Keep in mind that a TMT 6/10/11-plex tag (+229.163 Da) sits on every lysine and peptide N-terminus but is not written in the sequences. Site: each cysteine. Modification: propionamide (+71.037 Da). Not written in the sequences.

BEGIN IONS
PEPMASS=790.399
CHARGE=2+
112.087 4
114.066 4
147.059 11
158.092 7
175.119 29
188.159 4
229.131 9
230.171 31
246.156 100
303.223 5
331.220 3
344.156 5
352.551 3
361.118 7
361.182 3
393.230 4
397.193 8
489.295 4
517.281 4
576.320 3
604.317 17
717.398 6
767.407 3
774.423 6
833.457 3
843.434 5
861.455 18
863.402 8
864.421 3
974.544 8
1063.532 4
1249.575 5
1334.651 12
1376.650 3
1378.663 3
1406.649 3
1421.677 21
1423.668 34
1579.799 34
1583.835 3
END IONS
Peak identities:
y1 +R 175.119
y2 +A 246.156
y3 +D 361.182
y8 863.402
y10 +SI 1063.532
y12 +S(fo)A 1249.575
b1 +T 331.220
b3 +S(fo)A 517.281
b4 +S 604.317
b5 +I 717.398
b6 +G 774.423
b7 +S 861.455
b8 +L 974.544
b11 +CAD 1334.651
y1-17 158.092
y2-17 229.131
y3-17 344.156
b7-18 843.434
a1 303.223
a3 489.295
a4 576.320
a7 833.457
precursor 1579.799
int(CAD) 361.118
imm(R-17) 112.087
tag ion 230.171
Interpretation: TS(fo)ASIGSLCADAR
Posterior probability: 0.85
Lower-ranked matches: anything else 0.15
Chemical formula: C61[13C]4H111N18[15N]O24S
Explained intensity: 76%
Bond coverage: 10 of 12
From protein: Myelin proteolipid protein (Plp1, P60202)
Position in protein: 193-205
Protein's organism: Mus musculus
Observed mass: 1578.783 Da
Order not shown by the fragments: S2-A3, C9-A10

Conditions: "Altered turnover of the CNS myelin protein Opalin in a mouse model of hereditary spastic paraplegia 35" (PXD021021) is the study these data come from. Sample from Mus musculus. The peptides come from proteins digested with trypsin. These spectra were measured on LTQ Orbitrap Velos. Fragment peaks have been charge-reduced to 1+ wherever their charge could be determined.